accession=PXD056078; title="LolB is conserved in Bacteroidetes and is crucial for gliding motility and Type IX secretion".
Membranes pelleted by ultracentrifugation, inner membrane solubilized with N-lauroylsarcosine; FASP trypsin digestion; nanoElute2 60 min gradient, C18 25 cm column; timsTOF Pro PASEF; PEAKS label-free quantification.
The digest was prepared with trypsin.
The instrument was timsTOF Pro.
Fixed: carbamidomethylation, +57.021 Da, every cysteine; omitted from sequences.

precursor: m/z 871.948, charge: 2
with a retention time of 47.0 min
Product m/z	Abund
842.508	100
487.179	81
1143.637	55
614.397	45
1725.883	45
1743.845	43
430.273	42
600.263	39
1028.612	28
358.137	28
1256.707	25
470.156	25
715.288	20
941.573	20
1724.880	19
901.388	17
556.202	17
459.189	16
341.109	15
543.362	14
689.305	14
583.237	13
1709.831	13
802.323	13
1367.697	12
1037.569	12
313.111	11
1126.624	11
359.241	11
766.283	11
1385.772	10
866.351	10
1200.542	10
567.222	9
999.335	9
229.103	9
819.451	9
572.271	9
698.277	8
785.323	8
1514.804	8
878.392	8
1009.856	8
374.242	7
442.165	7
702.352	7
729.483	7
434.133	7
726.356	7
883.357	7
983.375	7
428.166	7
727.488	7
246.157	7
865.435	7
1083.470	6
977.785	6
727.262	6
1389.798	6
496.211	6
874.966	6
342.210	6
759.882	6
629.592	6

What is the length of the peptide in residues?
Residues: 16.

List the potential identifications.
  NNEEIDSVDLAIAIAR - 99%

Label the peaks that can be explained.
mz,ion
246.157,y2+
341.109,b3-NH3+
342.210,y3-NH3+
358.137,b3+
359.241,y3+
430.273,y4+
470.156,b4-NH3+
487.179,b4+
543.362,y5+
572.271,a5+
583.237,b5-NH3+
600.263,b5+
614.397,y6+
715.288,b6+
727.488,y7+
802.323,b7+
842.508,y8+
901.388,b8+
941.573,y9+
1028.612,y10+
1126.624,y11-NH3+
1143.637,y11+
1200.542,b11+
1256.707,y12+
1385.772,y13+
1514.804,y14+

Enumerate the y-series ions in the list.
y2, y3, y4, y5, y6, y7, y8, y9, y10, y11, y12, y13 and y14.